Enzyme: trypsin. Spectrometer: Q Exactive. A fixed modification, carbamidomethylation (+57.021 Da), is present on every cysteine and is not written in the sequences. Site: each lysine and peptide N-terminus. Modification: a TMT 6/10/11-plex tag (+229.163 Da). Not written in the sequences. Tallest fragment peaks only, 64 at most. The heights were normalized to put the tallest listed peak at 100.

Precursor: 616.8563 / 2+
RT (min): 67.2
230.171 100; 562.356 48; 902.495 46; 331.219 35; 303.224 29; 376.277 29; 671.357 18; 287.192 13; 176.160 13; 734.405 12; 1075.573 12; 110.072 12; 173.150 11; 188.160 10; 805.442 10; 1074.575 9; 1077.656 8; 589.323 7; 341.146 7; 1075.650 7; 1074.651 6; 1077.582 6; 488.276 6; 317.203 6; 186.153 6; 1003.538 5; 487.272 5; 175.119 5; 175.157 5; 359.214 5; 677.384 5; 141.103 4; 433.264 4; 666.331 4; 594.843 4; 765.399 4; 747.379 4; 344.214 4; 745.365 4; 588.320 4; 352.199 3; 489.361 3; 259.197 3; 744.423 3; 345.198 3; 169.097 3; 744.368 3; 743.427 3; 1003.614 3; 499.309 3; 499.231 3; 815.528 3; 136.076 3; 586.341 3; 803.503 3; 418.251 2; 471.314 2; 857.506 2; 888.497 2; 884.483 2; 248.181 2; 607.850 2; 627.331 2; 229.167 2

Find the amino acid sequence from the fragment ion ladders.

The 2+ precursor ion, m/z 616.8563, has neutral mass 1231.698 Da.

The y ladder begins at 19.018 (water plus a proton) and is read from the C-terminus:
y1 376.277: +357.259 = K(+229.16)
y2 562.356: +186.079 = W
y3 677.384: +115.028 = D
y4 734.405: +57.021 = G
y5 805.442: +71.037 = A
y6 902.495: +97.053 = P
Intact peptide (MH+) less the final y ion: 330.21 = T with the terminal +229.16

Beginning at a proton (1.007), read the b ions from the N-terminus:
b1 331.219: +330.212 = T with the terminal +229.16
b3 499.309: +168.090 = possibly A + P
b5 671.357: +172.048 = possibly D + G
Gap from the last b ion to MH+ - H2O: 543.34 = possibly K(+229.16) + W

We match the spectrum to TPAGDWK, calculated mass 1231.697 Da.

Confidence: 0.99
What each peak is: y1 (376.277), y2 (562.356), y3 (677.384), y4 (734.405), y5 (805.442), y6 (902.495), b1 (331.219), b3 (499.309), b5 (671.357), y6-H2O (884.483), a1 (303.224), a3 (471.314), prec-H2O 2+ (607.850), PA-CO internal (141.103), PA internal (169.097), PAGD internal (341.146), intact tag (230.171)